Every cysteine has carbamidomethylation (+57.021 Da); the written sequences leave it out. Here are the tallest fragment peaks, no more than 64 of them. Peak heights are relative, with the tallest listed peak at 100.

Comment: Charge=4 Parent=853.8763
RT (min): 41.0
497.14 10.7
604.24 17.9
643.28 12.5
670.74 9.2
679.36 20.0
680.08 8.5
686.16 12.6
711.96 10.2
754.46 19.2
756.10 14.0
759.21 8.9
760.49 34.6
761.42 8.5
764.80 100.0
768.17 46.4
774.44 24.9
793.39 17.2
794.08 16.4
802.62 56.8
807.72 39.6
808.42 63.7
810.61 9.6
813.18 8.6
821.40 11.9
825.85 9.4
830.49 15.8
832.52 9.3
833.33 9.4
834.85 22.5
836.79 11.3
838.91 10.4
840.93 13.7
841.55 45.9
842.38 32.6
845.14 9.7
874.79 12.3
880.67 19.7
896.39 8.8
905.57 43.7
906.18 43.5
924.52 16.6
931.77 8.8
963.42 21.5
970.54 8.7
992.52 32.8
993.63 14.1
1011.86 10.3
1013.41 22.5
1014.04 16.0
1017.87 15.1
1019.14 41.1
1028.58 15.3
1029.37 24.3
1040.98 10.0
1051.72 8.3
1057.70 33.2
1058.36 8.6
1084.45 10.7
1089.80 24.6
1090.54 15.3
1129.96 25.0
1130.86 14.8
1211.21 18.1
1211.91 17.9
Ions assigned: {"y6": 774.44, "y13++": 768.17, "y14++ +F": 841.55, "y15++ +K": 905.57, "y17++ +MD": 1028.58, "y20++ +YSD": 1211.21, "y20+++": 807.72, "y25+++": 1019.14, "b5": 643.28, "b8 +PHD": 992.52, "b11++ +YSD": 679.36, "b13++ +MD": 802.62, "y16++ or b24+++": 963.42, "b8 isotope": 993.63}
Call: NEDQRPHDYSDMDKFPRPSHADFTYSEK (good, 90%)
Modified residues: none; Formula: C147H210N42O51S; Theoretical neutral mass: 3411.4851 Da; Precursor error: -2.6 ppm; Intensity explained: 32%; Protein's organism: Saccharomyces cerevisiae

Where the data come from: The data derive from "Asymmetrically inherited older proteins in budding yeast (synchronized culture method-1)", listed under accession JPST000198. The sample originates from Saccharomyces cerevisiae. The study looks for older proteins that are asymmetrically kept by budding yeast mother cells during division. Cells were synchronized in G1 with alpha-factor mating pheromone, then grown through one cycle while newly made proteins were labelled with a stable isotope amino acid. Mother and daughter cells were then separated and analysed in three datasets, each split into fractions. Conditions of this sample: material: daughter cells; treatment: alpha-factor synchronization; time: one cell cycle after G1 release; fraction: fraction 6. Digestion enzyme: trypsin. Tandem mass spectra were obtained on LTQ Orbitrap. Fragment m/z values are accurate only to about 0.5.